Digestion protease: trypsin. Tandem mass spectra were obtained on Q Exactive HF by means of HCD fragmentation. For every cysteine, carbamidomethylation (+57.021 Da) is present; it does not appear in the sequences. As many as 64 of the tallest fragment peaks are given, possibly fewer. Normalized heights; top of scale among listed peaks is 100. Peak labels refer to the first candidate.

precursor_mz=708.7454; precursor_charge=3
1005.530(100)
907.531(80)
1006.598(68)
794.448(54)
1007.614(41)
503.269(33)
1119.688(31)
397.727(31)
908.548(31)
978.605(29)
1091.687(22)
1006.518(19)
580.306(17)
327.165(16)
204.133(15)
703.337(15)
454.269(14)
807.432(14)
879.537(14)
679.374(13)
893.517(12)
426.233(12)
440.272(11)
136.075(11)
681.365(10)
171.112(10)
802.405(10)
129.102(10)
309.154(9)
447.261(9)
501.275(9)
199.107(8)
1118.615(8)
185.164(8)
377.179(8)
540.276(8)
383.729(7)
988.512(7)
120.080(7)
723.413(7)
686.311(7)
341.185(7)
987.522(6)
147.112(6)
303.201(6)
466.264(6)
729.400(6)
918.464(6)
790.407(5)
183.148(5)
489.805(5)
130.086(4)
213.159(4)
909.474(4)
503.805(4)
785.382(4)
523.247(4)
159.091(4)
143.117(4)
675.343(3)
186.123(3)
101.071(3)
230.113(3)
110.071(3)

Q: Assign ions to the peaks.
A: y1 +K 147.112 | y2 +G 204.133 | y3 +V 303.201 | y4 +Y 466.264 | y5 +N 580.306 | y6 +V 679.374 | y7 +Q 807.432 | y9 +PT 1005.530 | y9^2 503.269 | y10 +I 1118.615 | b6 723.413 | b7 +A 794.448 | b7^2 397.727 | b8 +I 907.531 | b8^2 454.269 | b9 +V 1006.598 | b9^2 503.805 | b10 +I 1119.688 | y1-18 129.102 | y1-17 130.086 | y2-18 186.123 | y7-17 790.407 | y9-18 987.522 | y9-17 988.512 | a2 183.148 | a8 879.537 | a9 978.605 | a10 1091.687 | int. PT-28 171.112 | int. IV-28 185.164 | int. PT 199.107 | int. IV 213.159 | int. TQ 230.113 | int. PTQ-18 309.154 | int. PTQ 327.165 | int. VNY 377.179 | int. PTQV 426.233 | int. PTQVN 540.276 | int. PLRNEA 681.365 | int. PTQVNY 703.337 | imm. Q 101.071 | imm. Y 136.075

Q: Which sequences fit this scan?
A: LPLRNEAIVIPTQVNYVGK
Confidence: high
Could also be: none close

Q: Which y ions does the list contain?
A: y1, y2, y3, y4, y5, y6, y7, y9 and y10.

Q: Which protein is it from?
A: Presequence protease 1, chloroplastic/mitochondrial (PREP1, Q9LJL3, Arabidopsis thaliana), residues 883 to 901; the same sequence is also encoded elsewhere (other genes: 8).

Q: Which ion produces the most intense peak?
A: m/z 1005.530, ion y9, the last 9 residues (PTQVNYVGK), charge 1+.

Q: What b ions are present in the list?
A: b6, b7, b8, b9 and b10.